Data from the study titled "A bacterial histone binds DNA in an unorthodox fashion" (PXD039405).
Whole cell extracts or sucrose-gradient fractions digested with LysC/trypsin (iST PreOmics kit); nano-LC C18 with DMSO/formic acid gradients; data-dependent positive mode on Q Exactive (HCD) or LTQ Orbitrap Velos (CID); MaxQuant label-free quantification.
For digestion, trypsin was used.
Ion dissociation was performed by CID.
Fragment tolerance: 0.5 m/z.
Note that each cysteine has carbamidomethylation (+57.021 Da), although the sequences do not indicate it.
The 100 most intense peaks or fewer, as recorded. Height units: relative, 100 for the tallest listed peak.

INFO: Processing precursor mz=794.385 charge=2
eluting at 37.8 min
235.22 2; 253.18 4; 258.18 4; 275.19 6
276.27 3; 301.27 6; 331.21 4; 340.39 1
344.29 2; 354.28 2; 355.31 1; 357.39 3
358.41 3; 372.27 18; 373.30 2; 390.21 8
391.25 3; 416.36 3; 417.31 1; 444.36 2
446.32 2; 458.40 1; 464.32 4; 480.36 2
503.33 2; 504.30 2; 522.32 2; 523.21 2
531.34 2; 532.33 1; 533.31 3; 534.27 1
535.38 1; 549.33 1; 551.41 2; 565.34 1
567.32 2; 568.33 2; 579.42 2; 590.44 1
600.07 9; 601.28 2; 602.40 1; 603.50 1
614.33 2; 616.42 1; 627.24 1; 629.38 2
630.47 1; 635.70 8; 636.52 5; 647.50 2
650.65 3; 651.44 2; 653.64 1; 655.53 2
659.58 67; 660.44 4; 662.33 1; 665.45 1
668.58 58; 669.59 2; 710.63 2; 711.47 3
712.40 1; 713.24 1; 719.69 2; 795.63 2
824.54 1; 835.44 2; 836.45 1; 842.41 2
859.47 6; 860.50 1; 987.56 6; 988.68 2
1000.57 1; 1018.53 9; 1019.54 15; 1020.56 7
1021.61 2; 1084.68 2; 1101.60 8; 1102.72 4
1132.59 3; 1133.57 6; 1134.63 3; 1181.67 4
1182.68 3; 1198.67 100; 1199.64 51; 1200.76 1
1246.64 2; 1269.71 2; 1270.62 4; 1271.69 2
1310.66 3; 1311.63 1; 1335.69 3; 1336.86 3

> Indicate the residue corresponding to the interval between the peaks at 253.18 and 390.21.
A gap of 137.03 fits histidine (H), residue mass 137.06.

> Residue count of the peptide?
The peptide is 14 residues long.

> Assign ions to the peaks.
{"416.36": "y3", "859.47": "y8", "987.56": "y9", "1101.60": "y10", "1198.67": "y11", "600.07": "y11 2+", "1335.69": "y12", "668.58": "y12 2+", "253.18": "b2", "390.21": "b3", "842.41": "b7", "1084.68": "y10-NH3", "1181.67": "y11-NH3", "372.27": "b3-H2O", "711.47": "b6-H2O", "659.58": "y6 or y12-H2O 2+", "373.30": "b3-H2O isotope", "391.25": "b3 isotope", "417.31": "y3 isotope", "860.50": "y8 isotope", "988.68": "y9 isotope", "1102.72": "y10 isotope", "1182.68": "y11-NH3 isotope", "1199.64": "y11 isotope", "1336.86": "y12 isotope"}

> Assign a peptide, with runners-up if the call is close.
DHHPNQLSGGELQR [0.99]

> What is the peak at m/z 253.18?
The signal at m/z 253.18 corresponds to b2, namely the first 2 residues (DH), charge 1+.

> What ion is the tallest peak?
Ion: y11. m/z: 1198.67. Corresponds to the last 11 residues (PNQLSGGELQR), charge 1+.

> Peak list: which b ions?
b2, b3 and b7.